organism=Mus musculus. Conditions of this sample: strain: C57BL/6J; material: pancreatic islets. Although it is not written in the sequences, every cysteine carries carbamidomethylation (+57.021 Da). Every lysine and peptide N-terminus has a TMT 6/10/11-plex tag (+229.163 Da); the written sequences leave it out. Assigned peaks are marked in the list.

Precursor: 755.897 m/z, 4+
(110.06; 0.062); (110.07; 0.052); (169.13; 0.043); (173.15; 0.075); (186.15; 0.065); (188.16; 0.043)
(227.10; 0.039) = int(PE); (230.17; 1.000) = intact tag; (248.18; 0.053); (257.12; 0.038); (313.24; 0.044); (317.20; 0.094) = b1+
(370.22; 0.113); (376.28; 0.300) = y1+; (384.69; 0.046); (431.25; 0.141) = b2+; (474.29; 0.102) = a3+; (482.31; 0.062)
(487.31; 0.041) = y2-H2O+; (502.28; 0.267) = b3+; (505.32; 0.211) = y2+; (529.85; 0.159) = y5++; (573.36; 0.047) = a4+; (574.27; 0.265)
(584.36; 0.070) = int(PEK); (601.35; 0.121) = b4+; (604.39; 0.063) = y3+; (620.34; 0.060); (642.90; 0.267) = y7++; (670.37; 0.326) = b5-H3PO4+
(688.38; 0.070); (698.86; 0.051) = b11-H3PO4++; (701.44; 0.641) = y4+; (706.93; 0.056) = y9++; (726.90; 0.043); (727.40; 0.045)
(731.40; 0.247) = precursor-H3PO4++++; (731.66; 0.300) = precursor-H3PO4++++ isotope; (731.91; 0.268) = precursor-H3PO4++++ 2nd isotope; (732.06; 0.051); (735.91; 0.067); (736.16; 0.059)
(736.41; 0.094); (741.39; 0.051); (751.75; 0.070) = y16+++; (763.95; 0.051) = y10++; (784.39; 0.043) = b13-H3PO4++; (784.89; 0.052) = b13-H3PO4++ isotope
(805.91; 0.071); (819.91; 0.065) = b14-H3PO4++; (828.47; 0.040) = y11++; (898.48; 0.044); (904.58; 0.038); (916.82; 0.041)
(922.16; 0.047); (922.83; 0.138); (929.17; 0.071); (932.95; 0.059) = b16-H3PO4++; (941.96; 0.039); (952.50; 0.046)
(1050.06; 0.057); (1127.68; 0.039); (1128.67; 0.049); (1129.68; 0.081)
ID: SNAVS(ph)PTRNEENGAPEKPVEK, possible, 50%; or SNAVSPT(ph)RNEENGAPEKPVEK, possible, 45%
Protein's organism: Mus musculus | Neutral mass: 3019.559 Da